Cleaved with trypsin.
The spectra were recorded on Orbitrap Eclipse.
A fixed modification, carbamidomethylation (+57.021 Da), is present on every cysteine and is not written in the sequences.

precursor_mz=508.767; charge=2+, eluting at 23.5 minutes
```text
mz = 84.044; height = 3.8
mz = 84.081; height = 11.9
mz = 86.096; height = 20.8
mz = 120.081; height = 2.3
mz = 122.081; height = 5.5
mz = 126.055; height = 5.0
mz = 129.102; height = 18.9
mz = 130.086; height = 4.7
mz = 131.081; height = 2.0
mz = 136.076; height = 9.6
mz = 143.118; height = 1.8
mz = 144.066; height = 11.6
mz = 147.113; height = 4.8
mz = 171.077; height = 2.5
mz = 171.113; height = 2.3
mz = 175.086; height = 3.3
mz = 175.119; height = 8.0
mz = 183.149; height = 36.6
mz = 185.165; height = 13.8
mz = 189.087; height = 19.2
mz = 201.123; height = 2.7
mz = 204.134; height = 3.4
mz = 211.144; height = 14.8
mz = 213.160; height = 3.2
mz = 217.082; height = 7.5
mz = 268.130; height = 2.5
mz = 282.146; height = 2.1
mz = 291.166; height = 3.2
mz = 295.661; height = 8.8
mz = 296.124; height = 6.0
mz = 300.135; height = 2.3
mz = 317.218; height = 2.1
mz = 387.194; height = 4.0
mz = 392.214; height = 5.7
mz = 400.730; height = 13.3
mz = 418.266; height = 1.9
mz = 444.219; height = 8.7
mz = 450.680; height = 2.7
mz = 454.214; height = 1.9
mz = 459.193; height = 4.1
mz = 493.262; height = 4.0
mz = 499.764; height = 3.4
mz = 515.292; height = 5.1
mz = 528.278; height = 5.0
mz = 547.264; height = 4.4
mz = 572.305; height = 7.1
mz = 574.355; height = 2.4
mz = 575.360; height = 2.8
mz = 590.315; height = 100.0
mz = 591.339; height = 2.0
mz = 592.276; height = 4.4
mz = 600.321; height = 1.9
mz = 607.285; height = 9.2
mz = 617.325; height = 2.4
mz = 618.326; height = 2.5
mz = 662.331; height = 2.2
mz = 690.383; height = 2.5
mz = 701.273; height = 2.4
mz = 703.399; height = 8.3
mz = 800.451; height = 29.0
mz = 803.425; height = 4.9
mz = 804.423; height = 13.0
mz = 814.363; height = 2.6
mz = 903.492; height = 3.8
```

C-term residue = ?
K, lysine.

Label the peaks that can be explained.
mz,ion
147.113,y1 +K
204.134,y2 +G
291.166,y3 +S
392.214,y4 +T
493.262,y5 +T
590.315,y6 +P
295.661,y6^2+
703.399,y7 +L
800.451,y8 +P
400.730,y8^2+
217.082,b2 +DT
129.102,y1-H2O
130.086,y1-NH3
572.305,y6-H2O
296.124,b3-H2O
189.087,a2
499.764,precursor-H2O^2+
183.149,int. PL-CO
211.144,int. PL
84.081,immonium K-NH3
86.096,immonium L/I

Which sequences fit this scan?
DTPLPTTSGK
Conf.: confident